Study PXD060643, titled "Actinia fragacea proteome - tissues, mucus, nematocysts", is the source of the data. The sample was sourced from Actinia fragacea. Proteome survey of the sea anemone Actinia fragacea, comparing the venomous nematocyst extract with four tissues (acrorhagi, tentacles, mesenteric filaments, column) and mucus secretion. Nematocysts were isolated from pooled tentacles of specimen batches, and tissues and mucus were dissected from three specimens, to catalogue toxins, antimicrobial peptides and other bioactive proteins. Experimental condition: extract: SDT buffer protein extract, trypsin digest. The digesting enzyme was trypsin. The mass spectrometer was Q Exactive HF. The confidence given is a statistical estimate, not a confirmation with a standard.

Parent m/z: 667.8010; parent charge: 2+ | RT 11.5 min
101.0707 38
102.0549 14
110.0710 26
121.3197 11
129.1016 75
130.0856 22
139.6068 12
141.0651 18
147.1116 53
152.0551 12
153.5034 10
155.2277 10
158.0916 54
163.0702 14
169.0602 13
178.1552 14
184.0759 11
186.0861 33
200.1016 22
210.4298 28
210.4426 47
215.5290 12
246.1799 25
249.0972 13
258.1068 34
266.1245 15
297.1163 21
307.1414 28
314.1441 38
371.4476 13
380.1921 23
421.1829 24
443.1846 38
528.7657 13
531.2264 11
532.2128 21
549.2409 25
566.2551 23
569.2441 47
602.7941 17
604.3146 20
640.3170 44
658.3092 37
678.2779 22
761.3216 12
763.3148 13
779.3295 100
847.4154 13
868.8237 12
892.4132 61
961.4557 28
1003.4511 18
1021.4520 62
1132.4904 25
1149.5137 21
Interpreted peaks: 147.1116 -> y1 +K; 307.1414 -> y2 +C[Carbamidomethyl]; 421.1829 -> y3 +N; 549.2409 -> y4 +Q; 678.2779 -> y5 +E; 779.3295 -> y6 +T; 892.4132 -> y7 +I; 1021.4520 -> y8 +E; 1149.5137 -> y9 +Q; 186.0861 -> b2 +NA; 314.1441 -> b3 +Q; 443.1846 -> b4 +E; 129.1016 -> y1-H2O; 130.0856 -> y1-NH3; 531.2264 -> y4-H2O; 532.2128 -> y4-NH3; 761.3216 -> y6-H2O; 1003.4511 -> y8-H2O; 1132.4904 -> y9-NH3; 566.2551 -> y9-H2O^2+; 169.0602 -> b2-NH3; 297.1163 -> b3-NH3; 158.0916 -> a2; 200.1016 -> int AQ; 258.1068 -> int QE; 101.0707 -> imm(Q); 102.0549 -> imm(E)
Possible sequences:
1) NAQEITEQNC[Carbamidomethyl]K - 0.99
Calculated mass: 1333.5932 Da | Mass error: -4.3 ppm | Share of listed intensity explained: 62% | Backbone bonds with an ion: 9 of 10 | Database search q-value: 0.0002 | Protein match: Centrosomal protein of 164 kDa-like (LOC116293618, A0A6P8HMI9) | Location: 181-191 | Neutral mass: 1333.587 Da | Termini: one end was not made by the enzyme | Residues the ladder does not order: N1-A2